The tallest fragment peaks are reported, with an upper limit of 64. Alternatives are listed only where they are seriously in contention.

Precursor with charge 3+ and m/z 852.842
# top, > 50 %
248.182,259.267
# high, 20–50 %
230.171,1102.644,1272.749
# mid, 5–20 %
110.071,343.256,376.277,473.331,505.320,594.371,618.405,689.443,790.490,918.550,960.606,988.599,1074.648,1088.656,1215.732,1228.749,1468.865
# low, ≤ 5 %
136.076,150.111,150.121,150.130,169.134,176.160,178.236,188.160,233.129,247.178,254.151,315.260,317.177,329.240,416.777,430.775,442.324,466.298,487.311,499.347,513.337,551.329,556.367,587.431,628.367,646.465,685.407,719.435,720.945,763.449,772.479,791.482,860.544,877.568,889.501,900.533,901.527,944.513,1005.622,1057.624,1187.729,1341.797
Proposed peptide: (tmt)-K(tmt)SWQNLGPVGIQTALEK(tmt) (0.99)
PTMs: a TMT 6/10/11-plex tag on the N-terminus, a TMT 6/10/11-plex tag on K1 and a TMT 6/10/11-plex tag on K17
Calculated mass: 2555.5044 Da
Share of listed intensity explained: 51%
Backbone bonds with an ion: 15 of 16
Protein: Penicillin-binding protein 2A (pbpA, P54488)
Peak annotations: 376.277: y1, 505.320: y2, 618.405: y3, 689.443: y4, 790.490: y5, 918.550: y6, 1088.656: y8, 1187.729: y9, 594.371: y9^2, 1341.797: y11, 587.431: b1, 860.544: b3, 430.775: b3^2, 988.599: b4, 1102.644: b5, 1215.732: b6, 1272.749: b7, 685.407: b8^2, 1468.865: b9, 763.449: b10^2, 487.311: y2-18, 772.479: y5-18, 900.533: y6-18, 901.527: y6-17, 719.435: y12-17^2, 628.367: b7-17^2, 646.465: a2, 960.606: a4, 1074.648: a5, 254.151: internal GPV, 230.171: tag ion

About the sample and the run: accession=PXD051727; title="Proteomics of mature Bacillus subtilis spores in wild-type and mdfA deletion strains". This sample is of Bacillus subtilis PY79 origin. Recorded for this sample: strain: PY79; material: mature spores; extract: high pH reversed-phase peptide fraction; fraction: 8. The protease used was trypsin. Instrument used: Orbitrap Fusion.